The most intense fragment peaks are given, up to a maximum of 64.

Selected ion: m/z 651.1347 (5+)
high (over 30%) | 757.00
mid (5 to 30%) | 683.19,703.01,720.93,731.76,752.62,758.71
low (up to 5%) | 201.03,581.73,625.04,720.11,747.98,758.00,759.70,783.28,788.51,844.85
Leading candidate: DLTDYLMKILMERGYTFSTTAEREIVR
Match confidence: about even
Close rivals: none close
Fragment matches: 783.28 y6-H2O

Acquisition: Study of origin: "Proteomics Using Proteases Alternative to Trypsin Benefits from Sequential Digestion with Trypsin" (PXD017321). The biological source of the sample is Schizosaccharomyces pombe OY26. Sample conditions: strain: oy26; material: whole cell lysate; extract: in-gel digest with AspN. The digestion used Asp-N. Fragmentation: CID; instrument: LTQ Orbitrap Elite. Expect fragment mass errors of up to 0.5 m/z.